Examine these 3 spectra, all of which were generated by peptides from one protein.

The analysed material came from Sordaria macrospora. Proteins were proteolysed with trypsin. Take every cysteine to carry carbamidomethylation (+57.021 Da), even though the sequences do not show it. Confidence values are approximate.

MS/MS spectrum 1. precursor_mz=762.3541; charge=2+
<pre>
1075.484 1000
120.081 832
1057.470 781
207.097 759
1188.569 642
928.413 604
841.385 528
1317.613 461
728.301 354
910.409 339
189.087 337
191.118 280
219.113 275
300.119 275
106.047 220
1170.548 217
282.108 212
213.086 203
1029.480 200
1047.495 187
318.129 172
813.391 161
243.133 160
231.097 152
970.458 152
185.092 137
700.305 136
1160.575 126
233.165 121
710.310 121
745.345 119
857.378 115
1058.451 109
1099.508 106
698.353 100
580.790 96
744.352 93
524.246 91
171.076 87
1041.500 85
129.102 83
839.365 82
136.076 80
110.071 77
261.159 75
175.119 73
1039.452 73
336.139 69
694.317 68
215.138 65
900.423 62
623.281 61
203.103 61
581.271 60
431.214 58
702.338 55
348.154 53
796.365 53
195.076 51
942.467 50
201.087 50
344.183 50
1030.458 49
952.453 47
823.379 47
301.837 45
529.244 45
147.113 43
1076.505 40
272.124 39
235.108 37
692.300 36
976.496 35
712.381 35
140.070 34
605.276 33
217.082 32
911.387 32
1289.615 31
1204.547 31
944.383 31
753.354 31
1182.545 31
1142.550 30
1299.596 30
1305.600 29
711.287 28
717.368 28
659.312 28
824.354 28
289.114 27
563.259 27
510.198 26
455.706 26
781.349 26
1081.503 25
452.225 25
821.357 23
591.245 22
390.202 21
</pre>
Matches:
#1 FAEENHLSFIETS: 0.99
What each peak is:
110.071: Imm-H
120.081: Imm-F
189.087: y(2)-H2O
191.118: a(2)
201.087: int(AE)
203.103: int(ET-CO)
207.097: y(2)
213.086: int(ET-H2O)
215.138: int(IE-CO)
219.113: b(2)
231.097: int(ET)
233.165: int(FI-CO)
235.108: int(SF)
243.133: int(IE)
261.159: int(FI)
318.129: y(3)-H2O
336.139: y(3)
344.183: int(IET)
348.154: b(3)
390.202: int(FIE)
431.214: y(4)-H2O
452.225: int(NHLS)
455.706: b(8)-H2O++
510.198: int(EENH)
529.244: b(9)-H2O++
591.245: b(5)
659.312: b(11)++
700.305: a(6)
728.301: b(6)
753.354: precursor-H2O++
813.391: a(7)
823.379: b(7)-H2O
824.354: b(7)-NH3
841.385: b(7)
900.423: a(8)
910.409: b(8)-H2O
911.387: b(8)-NH3
928.413: b(8)
1047.495: a(9)
1057.470: b(9)-H2O
1058.451: b(9)-NH3
1075.484: b(9)
1160.575: a(10)
1170.548: b(10)-H2O
1188.569: b(10)
1289.615: a(11)
1299.596: b(11)-H2O
1305.600: y(11)
1317.613: b(11)

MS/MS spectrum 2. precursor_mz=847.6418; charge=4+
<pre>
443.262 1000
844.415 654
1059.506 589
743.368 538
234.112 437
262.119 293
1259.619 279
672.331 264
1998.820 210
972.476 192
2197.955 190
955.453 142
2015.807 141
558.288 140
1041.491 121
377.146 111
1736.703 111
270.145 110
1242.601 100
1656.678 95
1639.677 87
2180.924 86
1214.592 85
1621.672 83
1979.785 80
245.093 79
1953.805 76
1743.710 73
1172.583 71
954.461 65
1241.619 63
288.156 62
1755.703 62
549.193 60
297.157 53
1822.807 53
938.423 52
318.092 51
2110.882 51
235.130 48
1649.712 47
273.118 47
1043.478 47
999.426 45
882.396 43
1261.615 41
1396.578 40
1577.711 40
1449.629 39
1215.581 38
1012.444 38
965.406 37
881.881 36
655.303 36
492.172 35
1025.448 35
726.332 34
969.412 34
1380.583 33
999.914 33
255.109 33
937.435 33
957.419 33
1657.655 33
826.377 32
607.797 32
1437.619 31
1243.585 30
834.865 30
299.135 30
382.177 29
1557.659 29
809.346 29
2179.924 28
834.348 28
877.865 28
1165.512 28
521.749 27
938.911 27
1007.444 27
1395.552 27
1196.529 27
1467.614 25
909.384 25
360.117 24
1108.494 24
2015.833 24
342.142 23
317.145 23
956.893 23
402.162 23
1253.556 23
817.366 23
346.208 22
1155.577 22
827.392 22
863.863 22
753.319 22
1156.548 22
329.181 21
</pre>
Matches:
#1 NFDN(deam)GPSGSTEGHQNLSGQSISLSQTANDPQAK: 0.98
What each peak is:
245.093: b(2)-NH3
255.109: int(SGQ-H2O)
262.119: b(2)
270.145: int(SIS-H2O)
273.118: int(SGQ)
288.156: int(SIS)
297.157: int(PQA)
299.135: int(GPSG)
317.145: int(SQT)
329.181: y(3)-NH3
346.208: y(3)
360.117: b(3)-NH3
377.146: b(3)
402.162: int(TAND)
443.262: y(4)
492.172: b(4)
521.749: y(10)-NH3++
549.193: b(5)
558.288: y(5)
655.303: y(6)-NH3
672.331: y(6)
743.368: y(7)
827.392: y(8)-NH3
844.415: y(8)
954.461: y(9)-H2O
955.453: y(9)-NH3
972.476: y(9)
999.426: b(20)-H2O++
999.914: b(20)-NH3++
1041.491: y(10)-H2O
1059.506: y(10)
1155.577: y(11)-NH3
1172.583: y(11)
1241.619: y(12)-H2O
1242.601: y(12)-NH3
1259.619: y(12)
1639.677: b(16)-NH3
1656.678: b(16)
1743.710: b(17)
1998.820: b(20)-NH3
2015.833: b(20)
2110.882: b(21)-H2O
2197.955: b(22)-H2O

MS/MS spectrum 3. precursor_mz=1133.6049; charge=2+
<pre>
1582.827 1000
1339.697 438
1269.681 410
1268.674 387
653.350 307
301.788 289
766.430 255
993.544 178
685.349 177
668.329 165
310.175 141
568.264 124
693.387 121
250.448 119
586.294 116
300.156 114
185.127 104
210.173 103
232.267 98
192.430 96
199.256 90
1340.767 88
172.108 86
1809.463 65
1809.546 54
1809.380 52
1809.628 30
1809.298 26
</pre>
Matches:
#1 ALDATNVELAFQNILTEIYK: 0.90
What each peak is:
185.127: b(2)
300.156: b(3)
310.175: y(2)
568.264: b(6)-H2O
586.294: b(6)
653.350: y(5)
668.329: b(7)-NH3
685.349: b(7)
766.430: y(6)
993.544: y(8)
1268.674: y(10)
1269.681: y(10) iso1

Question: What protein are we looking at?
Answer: Uncharacterized protein (SMACR_06207, A0A8S8ZUM5).

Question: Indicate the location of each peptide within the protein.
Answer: FAEENHLSFIETS (140-152), ALDATNVELAFQNILTEIYK (153-172), NFDNGPSGSTEGHQNLSGQSISLSQTANDPQAK (178-210).

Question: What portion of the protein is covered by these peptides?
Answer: 31% of the protein: 66 of 214 residues.